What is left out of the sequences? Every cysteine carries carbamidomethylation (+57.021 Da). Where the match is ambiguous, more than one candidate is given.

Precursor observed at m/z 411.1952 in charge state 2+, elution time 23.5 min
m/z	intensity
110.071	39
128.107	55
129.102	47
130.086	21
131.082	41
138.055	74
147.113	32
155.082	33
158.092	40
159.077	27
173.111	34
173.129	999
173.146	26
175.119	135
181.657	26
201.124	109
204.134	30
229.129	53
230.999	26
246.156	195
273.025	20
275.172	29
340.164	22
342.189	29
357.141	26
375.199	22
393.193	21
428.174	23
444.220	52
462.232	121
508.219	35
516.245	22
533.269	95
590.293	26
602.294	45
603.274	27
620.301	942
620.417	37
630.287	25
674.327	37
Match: EAIDM[Oxidation]AR
Certainty: probable, 90%
Alternative assignments: none
Modified residues: oxidation on M5 | Elemental formula: C32H56N10O13S | Theoretical neutral mass: 820.3749 Da | Share of listed intensity explained: 15% | Backbone bonds with an ion: 4 of 6 | From protein: Ribosomal silencing factor RsfS (rsfS, O86327) | Protein positions: 6-12 | Protein's organism: Mycobacterium tuberculosis | Neutral mass: 820.376 Da
Peak identities:
158.092 → y1-NH3
175.119 → y1
229.129 → y2-NH3
246.156 → y2
393.193 → y3
444.220 → y4-CH4SO
508.219 → y4
674.327 → y6-H2O
Further peaks fit a co-eluting peptide: SISASEAR (2+), giving b2 201.124, y3 375.199, y4 462.232, y5 533.269, y6 620.301

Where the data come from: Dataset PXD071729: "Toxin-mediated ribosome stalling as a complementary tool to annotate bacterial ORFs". The origin of the sample is Mycobacterium tuberculosis H37Rv. The digest was prepared with trypsin. The mass spectrometer used for acquisition was Orbitrap Eclipse.